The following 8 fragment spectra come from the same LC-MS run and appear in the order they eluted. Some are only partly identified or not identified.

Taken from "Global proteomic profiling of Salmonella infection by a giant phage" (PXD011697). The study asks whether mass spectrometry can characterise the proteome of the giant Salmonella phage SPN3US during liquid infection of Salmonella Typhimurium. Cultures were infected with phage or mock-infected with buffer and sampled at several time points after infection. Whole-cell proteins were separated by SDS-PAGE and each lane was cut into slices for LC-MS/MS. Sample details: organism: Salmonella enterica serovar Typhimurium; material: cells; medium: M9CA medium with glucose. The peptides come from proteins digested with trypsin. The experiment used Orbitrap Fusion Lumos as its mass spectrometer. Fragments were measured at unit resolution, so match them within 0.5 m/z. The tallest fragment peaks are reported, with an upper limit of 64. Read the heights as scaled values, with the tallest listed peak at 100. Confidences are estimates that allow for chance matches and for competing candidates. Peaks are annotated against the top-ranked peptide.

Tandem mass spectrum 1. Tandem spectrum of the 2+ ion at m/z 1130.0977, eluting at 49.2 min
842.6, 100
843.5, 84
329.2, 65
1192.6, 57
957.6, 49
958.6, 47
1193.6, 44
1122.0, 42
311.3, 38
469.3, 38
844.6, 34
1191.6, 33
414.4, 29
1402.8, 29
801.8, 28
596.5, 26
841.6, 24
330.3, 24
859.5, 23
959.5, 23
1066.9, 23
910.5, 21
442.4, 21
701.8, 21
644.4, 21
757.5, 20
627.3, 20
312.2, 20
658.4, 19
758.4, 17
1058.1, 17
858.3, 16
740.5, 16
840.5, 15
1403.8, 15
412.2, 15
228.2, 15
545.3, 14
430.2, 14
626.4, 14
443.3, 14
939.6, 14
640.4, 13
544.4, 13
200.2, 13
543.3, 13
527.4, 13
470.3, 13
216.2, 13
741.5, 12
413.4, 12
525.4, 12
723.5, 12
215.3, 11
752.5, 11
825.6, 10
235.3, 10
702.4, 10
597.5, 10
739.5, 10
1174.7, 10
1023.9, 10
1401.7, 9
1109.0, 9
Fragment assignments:
y4: 469.3
y7: 842.6
y8: 957.6
y10: 1191.6
y10++: 596.5
y12: 1401.7
b2: 215.3
b3: 329.2
b4: 442.4
b5: 543.3
b6: 658.4
b7: 757.5
y7-NH3: 825.6
y10-NH3: 1174.7
b3-H2O: 311.3
b5-H2O: 525.4
b6-H2O: 640.4
b7-H2O: 739.5
b8-H2O: 840.5
precursor-NH3++: 1122.0
y4 M+1: 470.3
Possible sequences:
* ITNITDVTPIPHN[Deamidated]GC[Carbamidomethyl]RPPKK, 0.75
* ITNITDVTPIPHNGC[Carbamidomethyl]R[Deamidated]PPKK, 0.15
Positional isomers that this scan does not fully resolve.

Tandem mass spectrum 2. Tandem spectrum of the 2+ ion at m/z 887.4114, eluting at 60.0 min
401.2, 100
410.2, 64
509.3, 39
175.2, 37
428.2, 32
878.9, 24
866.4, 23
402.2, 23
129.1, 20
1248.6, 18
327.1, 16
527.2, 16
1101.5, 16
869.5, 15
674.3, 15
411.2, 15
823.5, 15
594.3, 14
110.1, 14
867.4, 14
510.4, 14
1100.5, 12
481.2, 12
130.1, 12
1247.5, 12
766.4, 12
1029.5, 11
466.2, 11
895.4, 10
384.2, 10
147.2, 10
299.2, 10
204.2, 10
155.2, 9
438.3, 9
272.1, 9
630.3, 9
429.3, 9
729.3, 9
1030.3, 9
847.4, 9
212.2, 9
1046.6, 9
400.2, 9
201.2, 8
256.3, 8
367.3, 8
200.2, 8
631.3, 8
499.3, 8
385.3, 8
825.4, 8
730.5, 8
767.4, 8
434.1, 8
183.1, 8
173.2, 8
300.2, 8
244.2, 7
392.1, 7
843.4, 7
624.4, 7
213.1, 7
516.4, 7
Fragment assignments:
y1: 175.2
y3: 401.2
y4: 516.4
y5: 630.3
y6: 729.3
y7: 866.4
y8: 1029.5
y9: 1100.5
y10: 1247.5
y10++: 624.4
b5: 428.2
b6: 527.2
b7: 674.3
y3-NH3: 384.2
b4-H2O: 327.1
b5-H2O: 410.2
b6-H2O: 509.3
a5: 400.2
Imm-H: 110.1
y3 M+1: 402.2
b5-H2O M+1: 411.2
b5 M+1: 429.3
b6-H2O M+1: 510.4
y7 M+1: 867.4
Possible sequences:
* ESGAT[Dehydrated]VFAYHVNDPER, 0.45
* ES[Dehydrated]GATVFAYHVNDPER, 0.30
* E[Dehydrated]SGATVFAYHVNDPER, 0.10
Positional isomers that this scan does not fully resolve.

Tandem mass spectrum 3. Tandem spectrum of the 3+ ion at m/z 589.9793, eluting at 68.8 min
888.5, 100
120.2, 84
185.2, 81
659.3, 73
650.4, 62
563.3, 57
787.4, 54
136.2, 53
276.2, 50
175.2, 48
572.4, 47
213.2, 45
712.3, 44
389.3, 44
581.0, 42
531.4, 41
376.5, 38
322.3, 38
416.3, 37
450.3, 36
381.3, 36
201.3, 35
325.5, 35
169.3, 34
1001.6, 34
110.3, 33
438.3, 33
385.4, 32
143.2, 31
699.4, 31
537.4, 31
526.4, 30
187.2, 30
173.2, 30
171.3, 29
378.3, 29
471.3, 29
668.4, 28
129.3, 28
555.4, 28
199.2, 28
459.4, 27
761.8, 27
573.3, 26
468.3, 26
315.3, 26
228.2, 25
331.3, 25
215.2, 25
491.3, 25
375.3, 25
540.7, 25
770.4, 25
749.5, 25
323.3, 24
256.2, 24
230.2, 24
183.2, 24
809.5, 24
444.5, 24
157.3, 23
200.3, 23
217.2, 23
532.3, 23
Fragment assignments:
y1: 175.2
y3: 416.3
y4: 531.4
y5: 659.3
y6: 787.4
y7: 888.5
y8: 1001.6
b2: 213.2
b4: 381.3
b5: 468.3
b7: 668.4
b10++: 491.3
b11++: 555.4
y6-NH3: 770.4
b6-H2O: 563.3
b8-H2O++: 375.3
Possible sequences:
* [Delta:H(2)C(2)]-DAPASISVITQQDLQR, 0.85
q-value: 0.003
Order not shown by the fragments: D1-A2, P3-A4, I6-S7, L14-Q15

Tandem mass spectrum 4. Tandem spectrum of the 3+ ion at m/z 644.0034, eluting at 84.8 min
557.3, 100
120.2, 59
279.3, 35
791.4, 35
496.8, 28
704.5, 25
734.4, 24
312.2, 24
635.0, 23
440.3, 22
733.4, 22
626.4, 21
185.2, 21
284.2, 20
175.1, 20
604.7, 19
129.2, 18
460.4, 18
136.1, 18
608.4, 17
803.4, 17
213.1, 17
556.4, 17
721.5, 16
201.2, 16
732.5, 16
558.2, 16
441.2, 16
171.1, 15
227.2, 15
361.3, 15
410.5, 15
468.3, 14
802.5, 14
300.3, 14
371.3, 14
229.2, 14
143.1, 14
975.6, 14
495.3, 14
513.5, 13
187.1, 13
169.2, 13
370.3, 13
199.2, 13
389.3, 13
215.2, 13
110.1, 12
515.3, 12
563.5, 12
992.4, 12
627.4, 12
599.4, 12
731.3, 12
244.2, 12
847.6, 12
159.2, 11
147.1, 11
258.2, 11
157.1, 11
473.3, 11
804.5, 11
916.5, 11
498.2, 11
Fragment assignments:
y1: 175.1
y3: 389.3
y4: 460.4
y5: 557.3
y5++: 279.3
y6: 704.5
y7: 791.4
b3: 495.3
b4: 608.4
b5: 721.5
b5++: 361.3
b7++: 468.3
b8++: 496.8
y2-H2O: 258.2
y3-H2O: 371.3
b6-H2O: 802.5
Imm-H: 110.1
Imm-F: 120.2
Imm-Y: 136.1
y5 M+1: 558.2
Possible sequences:
* YHH[Carbamidomethyl]LLVDGFSFPAITR, 0.45
* YH[Carbamidomethyl]HLLVDGFSFPAITR, 0.25
* [Carbamidomethyl]-YHHLLVDGFSFPAITR, 0.05
Positional isomers that this scan does not fully resolve.

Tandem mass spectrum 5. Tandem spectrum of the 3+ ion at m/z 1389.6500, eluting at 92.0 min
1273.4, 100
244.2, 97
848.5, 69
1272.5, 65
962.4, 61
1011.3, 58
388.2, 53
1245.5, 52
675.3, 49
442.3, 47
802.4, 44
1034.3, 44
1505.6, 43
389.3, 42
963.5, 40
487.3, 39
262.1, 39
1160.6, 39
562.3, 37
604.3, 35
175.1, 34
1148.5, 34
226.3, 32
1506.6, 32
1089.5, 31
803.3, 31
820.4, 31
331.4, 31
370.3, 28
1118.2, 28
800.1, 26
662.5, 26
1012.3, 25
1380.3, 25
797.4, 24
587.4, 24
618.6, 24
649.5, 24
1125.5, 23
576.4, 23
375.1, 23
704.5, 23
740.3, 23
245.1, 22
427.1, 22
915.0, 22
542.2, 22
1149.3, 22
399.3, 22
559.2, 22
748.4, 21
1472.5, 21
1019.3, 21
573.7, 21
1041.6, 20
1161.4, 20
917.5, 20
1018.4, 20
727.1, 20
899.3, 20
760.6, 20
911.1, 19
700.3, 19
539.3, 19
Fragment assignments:
y2: 244.2
y4: 388.2
y5: 487.3
y7: 675.3
y10: 962.4
y12: 1148.5
y15: 1505.6
y19++: 1034.3
b19++: 1118.2
b20+++: 800.1
y10 M+1: 963.5
y15 M+1: 1506.6
Possible sequences:
* DAQVLDELM[Oxidation]GERTDTFLFHYNFPPYSVGETGMVGSPK via the M+3 peak, 0.80
* DAQVLDELM[Oxidation]GERTDTFLFHYN[Deamidated]FPPYSVGETGMVGSPK via the M+2 peak, 0.10
The 1 Da shift has two readings: isotope or deamidation.

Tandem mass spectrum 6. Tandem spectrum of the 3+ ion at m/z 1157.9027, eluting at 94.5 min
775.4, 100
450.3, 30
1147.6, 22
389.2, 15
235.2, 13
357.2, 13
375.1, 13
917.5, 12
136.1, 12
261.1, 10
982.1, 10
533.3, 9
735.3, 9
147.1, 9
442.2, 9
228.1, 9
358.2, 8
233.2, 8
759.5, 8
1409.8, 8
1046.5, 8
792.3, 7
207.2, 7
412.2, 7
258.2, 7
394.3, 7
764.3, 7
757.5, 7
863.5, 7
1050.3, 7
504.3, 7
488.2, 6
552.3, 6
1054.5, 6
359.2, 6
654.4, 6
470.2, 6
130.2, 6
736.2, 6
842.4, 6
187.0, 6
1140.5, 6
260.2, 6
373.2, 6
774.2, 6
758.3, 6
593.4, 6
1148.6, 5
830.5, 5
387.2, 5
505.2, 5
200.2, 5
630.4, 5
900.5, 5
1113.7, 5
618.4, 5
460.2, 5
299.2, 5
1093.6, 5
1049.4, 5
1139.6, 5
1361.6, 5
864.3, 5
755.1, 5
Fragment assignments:
y1: 147.1
y2: 260.2
y3: 373.2
y6: 759.5
y7: 830.5
y8: 917.5
y10: 1147.6
y12: 1361.6
b2: 235.2
b5: 533.3
b8: 842.4
b10: 1054.5
b20+++: 775.4
y1-NH3: 130.2
a2: 207.2
y16++ or b17++: 982.1
Imm-Y: 136.1
y10 M+1: 1148.6
Possible sequences:
* AYVQAN[Deamidated]GHVINQDPYQYFTITESAEQELIK via the M+1 peak, 0.55
* AYVQANGHVINQDPYQYFTITESAEQELIK via the M+2 peak, 0.35
The 1 Da shift has two readings: isotope or deamidation.

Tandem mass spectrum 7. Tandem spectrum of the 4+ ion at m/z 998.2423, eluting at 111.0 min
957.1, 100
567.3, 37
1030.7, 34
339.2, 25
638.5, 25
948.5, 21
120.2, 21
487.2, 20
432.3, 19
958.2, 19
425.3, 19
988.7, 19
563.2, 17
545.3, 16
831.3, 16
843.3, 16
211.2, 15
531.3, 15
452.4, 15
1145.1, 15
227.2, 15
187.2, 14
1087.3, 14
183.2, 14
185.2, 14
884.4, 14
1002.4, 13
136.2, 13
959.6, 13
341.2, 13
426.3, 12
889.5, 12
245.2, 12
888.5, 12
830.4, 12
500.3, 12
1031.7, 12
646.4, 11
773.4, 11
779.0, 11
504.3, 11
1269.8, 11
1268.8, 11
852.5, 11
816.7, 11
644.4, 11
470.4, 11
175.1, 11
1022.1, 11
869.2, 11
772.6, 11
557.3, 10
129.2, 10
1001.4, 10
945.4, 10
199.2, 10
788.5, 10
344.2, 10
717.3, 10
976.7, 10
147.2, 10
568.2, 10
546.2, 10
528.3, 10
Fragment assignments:
y1: 147.2
y3: 341.2
y4: 470.4
y5: 567.3
y10++: 557.3
y14++: 788.5
y15++: 852.5
y20++: 1145.1
b4: 432.3
b5: 563.2
b7: 773.4
b5-H2O: 545.3
a2: 175.1
Imm-F: 120.2
y5 M+1: 568.2
Possible sequences:
* TTNDMPIVDPNGFDALDLFPLQIN[Deamidated]PHFTNALPEGHK, 0.35
* TTNDMPIVDPNGFDALDLFPLQINPHFTNALPEGHK via the M+1 peak, 0.25
* TTNDMPIVDPNGFDALDLFPLQINPHFTN[Deamidated]ALPEGHK, 0.10
* TTNDMPIVDPN[Deamidated]GFDALDLFPLQINPHFTNALPEGHK, 0.05

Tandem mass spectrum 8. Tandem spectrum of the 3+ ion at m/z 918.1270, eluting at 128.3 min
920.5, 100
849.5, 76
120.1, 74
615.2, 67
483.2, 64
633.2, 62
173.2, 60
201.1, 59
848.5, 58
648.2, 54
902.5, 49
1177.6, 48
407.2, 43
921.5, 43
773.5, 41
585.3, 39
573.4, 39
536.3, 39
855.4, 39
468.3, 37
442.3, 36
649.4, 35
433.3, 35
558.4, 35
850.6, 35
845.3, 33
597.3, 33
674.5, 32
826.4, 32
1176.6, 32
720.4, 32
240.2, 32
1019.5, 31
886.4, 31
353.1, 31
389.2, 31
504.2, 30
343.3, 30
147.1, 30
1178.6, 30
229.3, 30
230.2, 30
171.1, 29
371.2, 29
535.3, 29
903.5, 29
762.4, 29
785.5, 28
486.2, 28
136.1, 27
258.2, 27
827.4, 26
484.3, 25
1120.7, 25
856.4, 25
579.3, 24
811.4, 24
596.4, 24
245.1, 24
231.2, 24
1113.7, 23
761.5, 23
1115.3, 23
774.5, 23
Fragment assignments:
y1: 147.1
y3: 407.2
y4: 536.3
y5: 649.4
y6: 762.4
y7: 849.5
y8: 920.5
y9: 1019.5
y10: 1120.7
y11: 1177.6
b2: 201.1
b4: 389.2
b5: 504.2
b6: 633.2
b9: 886.4
b11: 1115.3
b4-H2O: 371.2
b5-H2O: 486.2
b6-H2O: 615.2
Imm-F: 120.1
y7 M+1: 850.6
y8 M+1: 921.5
y11 M+1: 1178.6
Possible sequences:
* EASTDEPGVNDLFTVGTVASILQ[Deamidated]M[Oxidation]LK, 0.95
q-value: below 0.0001
Order not shown by the fragments: E1-A2, S3-T4, P7-V9, N10-D11, L12-V15, M24-L25